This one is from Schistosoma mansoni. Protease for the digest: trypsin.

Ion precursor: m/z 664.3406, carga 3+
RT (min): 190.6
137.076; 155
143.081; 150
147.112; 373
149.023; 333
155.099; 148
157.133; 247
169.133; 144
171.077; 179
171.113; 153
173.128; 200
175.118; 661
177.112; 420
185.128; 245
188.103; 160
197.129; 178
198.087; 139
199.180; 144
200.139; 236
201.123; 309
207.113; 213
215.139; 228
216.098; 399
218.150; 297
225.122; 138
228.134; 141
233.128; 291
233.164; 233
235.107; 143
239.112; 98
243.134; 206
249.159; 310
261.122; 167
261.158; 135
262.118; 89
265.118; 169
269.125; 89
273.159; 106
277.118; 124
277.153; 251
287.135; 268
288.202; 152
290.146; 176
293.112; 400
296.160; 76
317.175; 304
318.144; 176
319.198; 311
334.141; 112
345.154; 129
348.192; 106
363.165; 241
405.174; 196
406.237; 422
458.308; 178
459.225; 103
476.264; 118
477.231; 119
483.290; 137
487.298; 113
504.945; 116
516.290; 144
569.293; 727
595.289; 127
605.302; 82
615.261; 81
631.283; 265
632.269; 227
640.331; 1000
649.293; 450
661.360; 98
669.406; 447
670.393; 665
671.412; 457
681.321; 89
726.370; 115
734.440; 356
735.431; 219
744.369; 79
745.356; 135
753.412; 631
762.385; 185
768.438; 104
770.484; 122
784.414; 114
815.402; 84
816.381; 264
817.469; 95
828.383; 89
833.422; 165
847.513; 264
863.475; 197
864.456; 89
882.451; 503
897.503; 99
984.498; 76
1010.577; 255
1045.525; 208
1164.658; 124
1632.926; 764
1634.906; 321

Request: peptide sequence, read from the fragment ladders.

From precursor m/z 664.3406 and charge 3+, the neutral mass comes to 1990.000 Da.

y ladder from the C-terminus, baseline water + proton = 19.018:
y1 147.112: +128.094 = K
y2 218.150: +71.038 = A
y3 319.198: +101.048 = T
y4 406.237: +87.039 = S
y5 569.293: +163.056 = Y
y6 640.331: +71.038 = A
y7 753.412: +113.081 = L/I
y8 882.451: +129.039 = E
y9 1045.525: +163.074 = Y
Subtract the last y ion from the whole peptide (MH+): 945.48 = a gap, left open

With a proton (1.007) as the starting point, the b ladder from the N-terminus reads:
b2 216.098: +215.091 = possibly N + T, or Q + S
b3 363.165: +147.067 = F
b? 649.293: +286.128 = a gap, left open
b? 762.385: +113.092 = L/I
b? 833.422: +71.037 = A

Given the precursor mass, the b ion at 833.422 and the y ion at 1045.525 break bonds that are 113.07 apart: L/I

Reading, N- to C-terminus: <gap 215.091>F<gap 286.128>LALYELAYSTAK (unresolved stretches are given as masses). Read L as L or I.

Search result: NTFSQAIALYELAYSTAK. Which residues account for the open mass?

The gap of 215.091 is NT, calculated 215.091.
The gap of 286.128 is SQA, calculated 286.128.
The peptide's calculated mass is 1990.005 Da.

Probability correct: 99%
Annotation: 147.112: y1; 218.150: y2; 319.198: y3; 406.237: y4; 569.293: y5; 640.331: y6; 753.412: y7; 882.451: y8; 1045.525: y9; 216.098: b2; 363.165: b3; 649.293: b6; 762.385: b7; 833.422: b8; 200.139: y2-H2O; 201.123: y2-NH3; 864.456: y8-H2O; 198.087: b2-H2O; 345.154: b3-H2O; 631.283: b6-H2O; 632.269: b6-NH3; 744.369: b7-H2O; 745.356: b7-NH3; 815.402: b8-H2O; 816.381: b8-NH3; 188.103: a2; 269.125: SQA-H2O internal; 287.135: SQA internal; 348.192: ALY internal; 477.231: ALYE internal